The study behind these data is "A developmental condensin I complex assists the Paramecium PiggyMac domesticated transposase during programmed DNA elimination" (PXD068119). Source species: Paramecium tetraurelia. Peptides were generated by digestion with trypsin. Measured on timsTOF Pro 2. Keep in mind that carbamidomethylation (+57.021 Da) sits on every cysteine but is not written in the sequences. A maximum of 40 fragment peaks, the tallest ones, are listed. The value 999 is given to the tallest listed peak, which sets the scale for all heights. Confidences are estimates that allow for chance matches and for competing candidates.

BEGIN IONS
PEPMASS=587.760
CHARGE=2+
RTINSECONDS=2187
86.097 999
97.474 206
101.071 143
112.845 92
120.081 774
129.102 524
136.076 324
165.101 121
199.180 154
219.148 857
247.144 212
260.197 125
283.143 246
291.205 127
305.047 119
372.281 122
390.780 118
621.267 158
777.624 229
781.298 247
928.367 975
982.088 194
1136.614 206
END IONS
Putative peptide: FVFCQTCGR
P(correct): 90%
Alternatives: n/a
Modified residues: only the fixed ones | Formula: C50H75N15O14S2 | Monoisotopic mass: 1173.5059 Da | Intensity explained: 46% | Backbone bonds with an ion: 3 of 8 | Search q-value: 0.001 | Observed mass: 1173.505 Da | Stretches of unproven order: F1-V2, Q5-R9
Annotated peaks: 621.267 (y5), 781.298 (y6), 928.367 (y7), 247.144 (b2), 219.148 (a2), 101.071 (imm(Q)), 120.081 (imm(F))